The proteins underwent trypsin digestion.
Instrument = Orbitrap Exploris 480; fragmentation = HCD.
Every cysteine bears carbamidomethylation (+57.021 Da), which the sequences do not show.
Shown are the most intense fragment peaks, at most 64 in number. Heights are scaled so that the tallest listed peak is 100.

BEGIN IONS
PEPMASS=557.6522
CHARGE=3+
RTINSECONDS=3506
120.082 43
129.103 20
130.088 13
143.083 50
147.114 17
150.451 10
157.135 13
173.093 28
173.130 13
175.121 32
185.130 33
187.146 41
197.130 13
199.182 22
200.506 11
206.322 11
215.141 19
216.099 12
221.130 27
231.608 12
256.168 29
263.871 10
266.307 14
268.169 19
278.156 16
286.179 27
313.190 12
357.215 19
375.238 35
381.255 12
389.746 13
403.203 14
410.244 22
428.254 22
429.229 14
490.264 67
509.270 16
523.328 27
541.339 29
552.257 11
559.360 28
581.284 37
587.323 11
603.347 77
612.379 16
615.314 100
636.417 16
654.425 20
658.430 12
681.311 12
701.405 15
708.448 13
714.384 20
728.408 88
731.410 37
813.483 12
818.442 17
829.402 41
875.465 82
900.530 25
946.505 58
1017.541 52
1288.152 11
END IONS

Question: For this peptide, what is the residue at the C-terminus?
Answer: Arginine, written R.

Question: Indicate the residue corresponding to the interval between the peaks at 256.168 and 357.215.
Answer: Between the peaks lies a gap of 101.047, matching threonine (T), for which the residue mass is 101.048.

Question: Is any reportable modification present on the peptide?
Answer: No modification to report.

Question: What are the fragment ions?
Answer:
- 175.121: y1 +R
- 375.238: y3 +TV
- 490.264: y4 +D
- 603.347: y5 +L
- 731.410: y6 +Q
- 818.442: y7 +S
- 875.465: y8 +G
- 946.505: y9 +A
- 1017.541: y10 +A
- 509.270: y10^2
- 143.083: b2 +AA
- 256.168: b3 +L
- 357.215: b4 +T
- 428.254: b5 +A
- 541.339: b6 +L
- 654.425: b7 +L
- 714.384: y6-NH3
- 429.229: y8-H2O^2
- 410.244: b5-H2O
- 523.328: b6-H2O
- 636.417: b7-H2O
- 157.135: internal AL-CO
- 173.093: internal TA
- 185.130: internal AL
- 187.146: internal LT-CO
- 197.130: internal LT-H2O
- 215.141: internal LT
- 216.099: internal SQ
- 268.169: internal ALT-H2O
- 286.179: internal ALT
- 313.190: internal LAAG

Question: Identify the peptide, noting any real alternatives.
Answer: AALTALLAAGSQLDTVR
Confidence: 0.99

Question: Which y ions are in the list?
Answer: y1, y3, y4, y5, y6, y7, y8, y9 and y10.

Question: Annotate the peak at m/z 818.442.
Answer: What appears at m/z 818.442 is y7, namely the last 7 residues (SQLDTVR), charge 1+.